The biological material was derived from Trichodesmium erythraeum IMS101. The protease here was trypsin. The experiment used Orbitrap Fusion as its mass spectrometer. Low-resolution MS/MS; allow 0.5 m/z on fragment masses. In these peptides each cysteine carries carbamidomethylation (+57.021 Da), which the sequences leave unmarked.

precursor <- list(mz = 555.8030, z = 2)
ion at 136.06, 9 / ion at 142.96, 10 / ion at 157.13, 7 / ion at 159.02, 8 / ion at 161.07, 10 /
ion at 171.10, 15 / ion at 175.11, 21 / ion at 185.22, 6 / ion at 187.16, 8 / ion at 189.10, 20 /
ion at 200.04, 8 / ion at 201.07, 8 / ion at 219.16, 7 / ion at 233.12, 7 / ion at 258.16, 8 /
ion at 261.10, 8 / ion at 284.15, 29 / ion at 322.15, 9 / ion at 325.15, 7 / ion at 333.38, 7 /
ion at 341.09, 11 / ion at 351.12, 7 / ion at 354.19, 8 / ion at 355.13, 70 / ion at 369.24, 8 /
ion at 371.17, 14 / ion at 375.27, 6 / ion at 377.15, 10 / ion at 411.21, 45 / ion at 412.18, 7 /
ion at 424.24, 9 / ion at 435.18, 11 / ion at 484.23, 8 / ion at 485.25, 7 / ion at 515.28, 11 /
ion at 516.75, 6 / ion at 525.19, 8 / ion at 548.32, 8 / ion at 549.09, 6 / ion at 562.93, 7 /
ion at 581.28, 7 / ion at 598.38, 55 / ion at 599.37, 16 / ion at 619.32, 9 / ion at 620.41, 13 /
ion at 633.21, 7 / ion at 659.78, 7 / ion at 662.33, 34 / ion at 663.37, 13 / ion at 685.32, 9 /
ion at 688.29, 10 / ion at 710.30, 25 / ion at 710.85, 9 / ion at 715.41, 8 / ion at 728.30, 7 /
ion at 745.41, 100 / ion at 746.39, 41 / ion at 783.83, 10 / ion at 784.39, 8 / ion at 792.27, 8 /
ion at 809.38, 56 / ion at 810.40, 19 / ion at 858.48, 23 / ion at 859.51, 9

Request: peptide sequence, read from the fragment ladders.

From precursor m/z 555.8030 and charge 2+, the neutral mass comes to 1109.591 Da.

The y ions, taken from the C-terminus, build up from water plus a proton (19.018):
y1 175.11: +156.09 = R
y2 322.15: +147.04 = possibly F, or M(+15.99)
y3 435.18: +113.03 = L/I
y4 548.32: +113.14 = L/I
y5 662.33: +114.01 = N
y6 809.38: +147.05 = F
From: last y ion; to: whole peptide (MH+); difference: 301.22 = a gap that may be D + W (this step gives no order)

What the steps support is [gap 301.22]FNLL[gap 147.04]R; they leave the rest open. Leu and Ile weigh the same, so both are written L.

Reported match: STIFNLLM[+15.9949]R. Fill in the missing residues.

The gap of 301.22 is STI, calculated 301.164.
The gap of 147.04 is M[+15.9949], calculated 147.035.
Whole peptide: calculated 1109.590 Da, measured 1109.591.

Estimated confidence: 99%
Assigned peaks: [(157.13, "y1-H2O"), (161.07, "a2"), (171.10, "b2-H2O"), (175.11, "y1"), (189.10, "b2"), (284.15, "b3-H2O"), (322.15, "y2"), (435.18, "y3"), (548.32, "y4"), (662.33, "y5"), (663.37, "y5 isotope"), (809.38, "y6"), (810.40, "y6 isotope")]